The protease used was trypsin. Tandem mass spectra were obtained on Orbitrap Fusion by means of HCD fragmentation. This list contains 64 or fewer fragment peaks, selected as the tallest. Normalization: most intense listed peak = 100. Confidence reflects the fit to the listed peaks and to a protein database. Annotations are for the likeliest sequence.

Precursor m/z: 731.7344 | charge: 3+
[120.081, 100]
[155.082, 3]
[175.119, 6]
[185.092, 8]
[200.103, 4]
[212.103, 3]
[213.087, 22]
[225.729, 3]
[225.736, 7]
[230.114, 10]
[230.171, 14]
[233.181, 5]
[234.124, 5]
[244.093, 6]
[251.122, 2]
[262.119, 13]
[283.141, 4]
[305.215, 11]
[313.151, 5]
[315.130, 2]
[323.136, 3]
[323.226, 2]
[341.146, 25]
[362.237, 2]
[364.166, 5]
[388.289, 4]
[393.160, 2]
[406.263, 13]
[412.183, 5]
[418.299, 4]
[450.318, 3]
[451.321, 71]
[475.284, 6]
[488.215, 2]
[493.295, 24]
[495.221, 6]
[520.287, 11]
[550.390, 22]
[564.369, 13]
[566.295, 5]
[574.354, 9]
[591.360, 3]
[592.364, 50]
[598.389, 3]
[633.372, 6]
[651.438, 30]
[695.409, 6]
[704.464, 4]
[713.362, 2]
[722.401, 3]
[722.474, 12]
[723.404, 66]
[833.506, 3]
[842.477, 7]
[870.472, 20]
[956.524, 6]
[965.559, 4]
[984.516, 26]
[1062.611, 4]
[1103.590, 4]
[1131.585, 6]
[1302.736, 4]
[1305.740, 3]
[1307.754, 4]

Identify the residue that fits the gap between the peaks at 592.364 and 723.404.
The match is methionine (M): gap 131.040, residue mass 131.040.

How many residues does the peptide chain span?
Residues: 14.

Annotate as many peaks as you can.
451.321 y1 | 550.390 y2 | 651.438 y3 | 722.474 y4 | 965.559 y6 | 1062.611 y7 | 406.263 b1 | 493.295 b2 | 592.364 b3 | 723.404 b4 | 870.472 b5 | 984.516 b6 | 1131.585 b7 | 704.464 y4-H2O | 833.506 y5-NH3 | 475.284 b2-H2O | 574.354 b3-H2O | 564.369 a3 | 695.409 a4 | 842.477 a5 | 956.524 a6 | 1103.590 a7 | 185.092 PD-CO internal | 200.103 QA internal | 213.087 PD internal | 234.124 FN-CO internal | 244.093 DQ internal | 262.119 FN internal | 315.130 DQA internal | 341.146 PDQ internal | 393.160 MFN internal | 412.183 PDQA internal | 488.215 FPDQ internal | 120.081 immonium F | 305.215 intact tag

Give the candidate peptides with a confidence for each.
(+304.21)-TSVMFNFPDQATVK(+304.21) (secure, 99%)

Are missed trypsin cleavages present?
No missed cleavages.

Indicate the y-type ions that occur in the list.
y1, y2, y3, y4, y6 and y7.

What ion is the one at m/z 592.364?
For m/z 592.364, the assignment is b3: the first 3 residues (TSV), charge 1+.